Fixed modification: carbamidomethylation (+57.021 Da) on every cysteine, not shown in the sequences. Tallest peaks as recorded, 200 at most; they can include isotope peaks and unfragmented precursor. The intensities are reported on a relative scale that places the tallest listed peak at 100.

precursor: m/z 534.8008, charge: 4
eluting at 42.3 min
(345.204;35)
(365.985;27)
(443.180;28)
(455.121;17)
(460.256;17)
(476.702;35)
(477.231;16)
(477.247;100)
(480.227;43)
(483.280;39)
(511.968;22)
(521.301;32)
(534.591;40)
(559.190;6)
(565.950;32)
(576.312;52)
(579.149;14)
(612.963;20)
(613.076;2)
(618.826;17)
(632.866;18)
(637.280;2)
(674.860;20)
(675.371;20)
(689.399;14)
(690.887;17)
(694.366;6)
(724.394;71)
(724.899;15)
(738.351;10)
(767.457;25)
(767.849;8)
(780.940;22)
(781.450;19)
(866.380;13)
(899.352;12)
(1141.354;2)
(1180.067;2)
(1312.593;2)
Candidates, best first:
#1 DAKLDKAQIHDLVLVGGSTR: 60%
Annotated peaks: y7²⁺ (345.204), y5 (477.247), b9-H2O²⁺ (483.280), y6 (576.312), b12²⁺ (674.860), y7 (689.399), b13²⁺ (724.394), b13²⁺ iso1 (724.899), b14²⁺ (780.940)

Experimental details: The proteins were cleaved with trypsin. For these measurements the instrument was Q Exactive.